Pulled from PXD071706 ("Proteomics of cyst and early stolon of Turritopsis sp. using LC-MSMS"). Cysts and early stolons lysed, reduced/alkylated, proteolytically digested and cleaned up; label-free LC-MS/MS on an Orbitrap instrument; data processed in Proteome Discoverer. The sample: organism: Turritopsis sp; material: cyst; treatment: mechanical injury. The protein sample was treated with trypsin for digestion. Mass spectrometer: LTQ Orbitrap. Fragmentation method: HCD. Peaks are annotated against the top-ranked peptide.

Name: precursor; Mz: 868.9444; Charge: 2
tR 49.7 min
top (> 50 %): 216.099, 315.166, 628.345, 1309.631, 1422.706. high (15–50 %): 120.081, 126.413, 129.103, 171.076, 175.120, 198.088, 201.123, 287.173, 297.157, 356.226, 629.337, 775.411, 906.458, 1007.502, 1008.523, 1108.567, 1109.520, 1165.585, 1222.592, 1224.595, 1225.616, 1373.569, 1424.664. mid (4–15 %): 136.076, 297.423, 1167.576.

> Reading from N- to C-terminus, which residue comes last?
Arginine [R].

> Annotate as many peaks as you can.
y1: 175.120
y6: 628.345
y7: 775.411
y8: 906.458
y9: 1007.502
y10: 1108.567
y11: 1165.585
y12: 1222.592
y13: 1309.631
y14: 1422.706
b2: 216.099
b3: 315.166
b7: 629.337
b11: 1109.520
b2-H2O: 198.088
b3-H2O: 297.157
a3: 287.173
int(TV): 201.123
imm(F): 120.081

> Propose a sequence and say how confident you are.
NTVLSGGTTMFPGIADR
Posterior probability: 99%

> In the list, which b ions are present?
b2, b3, b7 and b11.